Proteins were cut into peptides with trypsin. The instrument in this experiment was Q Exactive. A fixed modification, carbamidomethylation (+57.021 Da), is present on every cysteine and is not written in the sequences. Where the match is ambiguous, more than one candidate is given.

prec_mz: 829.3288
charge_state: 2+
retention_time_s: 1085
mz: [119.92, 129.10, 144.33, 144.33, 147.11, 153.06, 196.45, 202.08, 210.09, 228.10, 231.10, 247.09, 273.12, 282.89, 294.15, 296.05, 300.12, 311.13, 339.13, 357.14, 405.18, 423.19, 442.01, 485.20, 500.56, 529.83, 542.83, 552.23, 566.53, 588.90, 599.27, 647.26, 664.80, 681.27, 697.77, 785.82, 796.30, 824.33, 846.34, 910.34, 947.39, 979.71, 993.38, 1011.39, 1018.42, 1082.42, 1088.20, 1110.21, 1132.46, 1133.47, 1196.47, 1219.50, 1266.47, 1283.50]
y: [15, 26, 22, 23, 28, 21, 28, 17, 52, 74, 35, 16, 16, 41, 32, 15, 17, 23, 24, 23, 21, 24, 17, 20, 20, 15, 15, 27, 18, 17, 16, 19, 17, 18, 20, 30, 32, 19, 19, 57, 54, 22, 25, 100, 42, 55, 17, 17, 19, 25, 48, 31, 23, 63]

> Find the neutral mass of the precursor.
Using (m/z − 1.00728) × 2, the mass is 1656.643 Da.

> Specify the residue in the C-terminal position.
K = lysine.

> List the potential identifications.
  GSTESNATNDEEEM[+15.9949]K, probability 0.99

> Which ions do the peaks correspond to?
- 129.10: y1-H2O
- 147.11: y1
- 202.08: int(SN)
- 228.10: b3-H2O
- 231.10: int(TE)
- 273.12: int(SNA)
- 294.15: y2
- 357.14: b4-H2O
- 405.18: y3-H2O
- 423.19: y3
- 552.23: y4
- 647.26: b7
- 681.27: y5
- 697.77: y12-H2O 2+
- 796.30: y6
- 846.34: y7-CH4SO
- 910.34: y7
- 947.39: y8-CH4SO
- 993.38: y8-H2O
- 1011.39: y8
- 1018.42: y9-CH4SO
- 1082.42: y9
- 1132.46: y10-CH4SO
- 1133.47: y10-CH4SO isotope
- 1196.47: y10
- 1219.50: y11-CH4SO
- 1266.47: y11-NH3
- 1283.50: y11

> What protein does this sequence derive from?
calcium/calmodulin-dependent protein kinase (camk2g, A0A671WWU9), residues 394 to 408.